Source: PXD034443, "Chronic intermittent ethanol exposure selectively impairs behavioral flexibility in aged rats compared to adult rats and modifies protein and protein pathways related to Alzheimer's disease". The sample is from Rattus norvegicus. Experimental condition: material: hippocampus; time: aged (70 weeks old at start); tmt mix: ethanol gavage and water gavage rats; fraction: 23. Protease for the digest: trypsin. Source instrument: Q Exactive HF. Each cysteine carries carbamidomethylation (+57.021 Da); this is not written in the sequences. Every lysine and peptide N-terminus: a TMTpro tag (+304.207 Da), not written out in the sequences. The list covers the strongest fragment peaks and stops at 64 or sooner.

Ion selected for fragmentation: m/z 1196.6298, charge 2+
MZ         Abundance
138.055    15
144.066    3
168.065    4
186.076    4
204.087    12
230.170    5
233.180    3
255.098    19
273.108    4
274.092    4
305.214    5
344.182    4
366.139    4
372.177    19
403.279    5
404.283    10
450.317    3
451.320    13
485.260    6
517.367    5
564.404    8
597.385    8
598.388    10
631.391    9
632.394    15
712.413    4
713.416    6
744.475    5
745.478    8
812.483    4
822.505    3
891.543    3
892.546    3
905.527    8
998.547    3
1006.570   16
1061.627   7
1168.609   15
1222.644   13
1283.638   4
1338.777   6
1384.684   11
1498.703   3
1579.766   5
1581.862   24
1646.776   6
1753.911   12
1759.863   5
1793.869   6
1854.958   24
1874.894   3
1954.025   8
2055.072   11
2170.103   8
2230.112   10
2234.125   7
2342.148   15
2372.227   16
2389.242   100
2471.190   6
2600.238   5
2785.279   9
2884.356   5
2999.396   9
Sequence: VIDIFDTDGNGEVDFK (high)
Elemental formula: C95[13C]14H168N20[15N]4O35
Matched intensity: 13%
Protein match: Calcineurin subunit B type 1 (Ppp3r1, P63100)
Residues: 58-73
Measured neutral mass: 2391.245 Da
Annotation: 632.394 [b3], 451.320 [y1], 598.388 [y2], 404.283 [b1], 745.478 [b4], 713.416 [y3], 305.214 [cleaved tag], 517.367 [b2], 812.483 [y4], 998.547 [y6], 892.546 [b5]